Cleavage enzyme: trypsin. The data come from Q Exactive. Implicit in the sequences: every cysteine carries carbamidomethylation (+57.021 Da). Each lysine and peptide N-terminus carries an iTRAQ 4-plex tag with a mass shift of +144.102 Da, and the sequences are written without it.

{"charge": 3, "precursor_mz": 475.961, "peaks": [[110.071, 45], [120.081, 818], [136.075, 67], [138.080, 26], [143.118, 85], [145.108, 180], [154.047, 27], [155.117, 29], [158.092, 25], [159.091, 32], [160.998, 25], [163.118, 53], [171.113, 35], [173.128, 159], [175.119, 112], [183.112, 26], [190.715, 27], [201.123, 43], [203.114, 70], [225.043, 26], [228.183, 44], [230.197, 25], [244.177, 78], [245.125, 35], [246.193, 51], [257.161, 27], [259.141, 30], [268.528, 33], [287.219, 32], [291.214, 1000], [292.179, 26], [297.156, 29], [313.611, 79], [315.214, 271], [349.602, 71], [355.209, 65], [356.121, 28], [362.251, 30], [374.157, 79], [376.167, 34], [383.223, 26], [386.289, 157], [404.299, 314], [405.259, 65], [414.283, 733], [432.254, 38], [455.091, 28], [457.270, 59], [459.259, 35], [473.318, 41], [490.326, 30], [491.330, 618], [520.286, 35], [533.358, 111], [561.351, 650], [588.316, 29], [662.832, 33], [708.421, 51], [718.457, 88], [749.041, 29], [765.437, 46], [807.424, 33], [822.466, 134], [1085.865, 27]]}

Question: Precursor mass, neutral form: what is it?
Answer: 1424.861 Da, which is the difference m/z − 1.00728 multiplied by 3.

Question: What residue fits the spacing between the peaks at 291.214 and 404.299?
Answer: The match is leucine or isoleucine (L/I): gap 113.085, residue mass 113.084.

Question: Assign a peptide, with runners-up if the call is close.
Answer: VAVFFGGLSIK
Confidence: 0.99

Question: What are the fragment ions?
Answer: 120.081 (Imm-F), 143.118 (int AV-CO), 145.108 (whole tag), 171.113 (int AV), 173.128 (int LS-CO), 183.112 (int LS-H2O), 201.123 (int LS), 244.177 (b1), 287.219 (a2), 291.214 (y1), 315.214 (b2), 386.289 (a3), 404.299 (y2), 414.283 (b3), 473.318 (y3-H2O), 491.330 (y3), 533.358 (a4), 561.351 (b4), 708.421 (b5), 718.457 (y6), 765.437 (b6), 822.466 (b7)